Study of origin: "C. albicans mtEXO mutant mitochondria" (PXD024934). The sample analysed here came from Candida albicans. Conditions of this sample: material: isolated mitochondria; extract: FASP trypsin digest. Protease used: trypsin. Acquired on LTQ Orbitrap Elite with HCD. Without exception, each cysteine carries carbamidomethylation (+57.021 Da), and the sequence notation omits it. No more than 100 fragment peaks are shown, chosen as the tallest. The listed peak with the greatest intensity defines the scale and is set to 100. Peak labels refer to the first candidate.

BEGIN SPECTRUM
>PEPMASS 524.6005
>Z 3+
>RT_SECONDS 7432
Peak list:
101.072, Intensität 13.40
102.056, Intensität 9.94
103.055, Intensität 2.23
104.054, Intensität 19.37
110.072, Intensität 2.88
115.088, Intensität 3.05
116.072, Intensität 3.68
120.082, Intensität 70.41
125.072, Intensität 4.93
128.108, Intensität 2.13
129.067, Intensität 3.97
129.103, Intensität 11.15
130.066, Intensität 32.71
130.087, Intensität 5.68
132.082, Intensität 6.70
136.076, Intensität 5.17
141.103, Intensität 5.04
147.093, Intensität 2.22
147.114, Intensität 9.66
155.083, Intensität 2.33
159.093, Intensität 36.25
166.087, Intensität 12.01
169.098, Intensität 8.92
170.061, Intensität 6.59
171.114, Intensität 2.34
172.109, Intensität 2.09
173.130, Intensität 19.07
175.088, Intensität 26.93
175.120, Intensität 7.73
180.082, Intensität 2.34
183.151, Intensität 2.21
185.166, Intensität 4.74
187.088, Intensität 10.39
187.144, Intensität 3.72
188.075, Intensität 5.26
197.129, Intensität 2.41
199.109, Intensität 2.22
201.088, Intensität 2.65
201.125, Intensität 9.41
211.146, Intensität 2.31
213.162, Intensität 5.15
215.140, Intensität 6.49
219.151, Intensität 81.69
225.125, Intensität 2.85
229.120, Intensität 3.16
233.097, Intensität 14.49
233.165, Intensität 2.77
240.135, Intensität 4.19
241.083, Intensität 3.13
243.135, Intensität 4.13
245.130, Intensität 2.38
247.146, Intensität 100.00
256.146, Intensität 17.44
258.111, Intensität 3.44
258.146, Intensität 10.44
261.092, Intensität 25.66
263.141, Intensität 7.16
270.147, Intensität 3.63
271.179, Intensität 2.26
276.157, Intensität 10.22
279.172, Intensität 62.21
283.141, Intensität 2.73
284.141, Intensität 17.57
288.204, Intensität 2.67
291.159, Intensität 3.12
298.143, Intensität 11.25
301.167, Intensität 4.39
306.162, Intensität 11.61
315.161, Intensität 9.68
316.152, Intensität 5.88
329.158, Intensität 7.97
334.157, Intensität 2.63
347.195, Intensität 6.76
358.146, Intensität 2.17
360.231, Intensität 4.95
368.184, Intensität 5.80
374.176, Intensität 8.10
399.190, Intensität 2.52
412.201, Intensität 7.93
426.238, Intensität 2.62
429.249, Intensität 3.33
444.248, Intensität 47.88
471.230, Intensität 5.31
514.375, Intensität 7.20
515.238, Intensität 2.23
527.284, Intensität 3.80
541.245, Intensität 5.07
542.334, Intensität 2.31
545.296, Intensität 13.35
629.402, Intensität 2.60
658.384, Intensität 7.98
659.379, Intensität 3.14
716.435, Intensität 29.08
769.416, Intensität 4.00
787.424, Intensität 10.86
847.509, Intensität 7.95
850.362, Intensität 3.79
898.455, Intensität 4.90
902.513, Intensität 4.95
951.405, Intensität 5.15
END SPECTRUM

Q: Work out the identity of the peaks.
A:
mz,ion
147.114,y1
276.157,y2
347.195,y3
444.248,y4
545.296,y5
658.384,y6
787.424,y7
261.092,b2
374.176,b3
471.230,b4
129.103,y1-H2O
130.087,y1-NH3
258.146,y2-H2O
426.238,y4-H2O
527.284,y5-H2O
769.416,y7-H2O
898.455,y8-NH3
233.097,a2
270.147,internal TPA
298.143,internal PAE
399.190,internal TPAE
412.201,internal PWQ
541.245,internal PWQE
101.072,Imm-Q
102.056,Imm-E
104.054,Imm-M
159.093,Imm-W

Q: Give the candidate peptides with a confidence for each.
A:
1. MELPWQELTPAEK (confidence 99%)

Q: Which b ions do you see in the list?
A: b2, b3 and b4.

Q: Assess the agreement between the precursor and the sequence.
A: The calculated value is m/z 524.5973, and the resulting error is +6.1 ppm.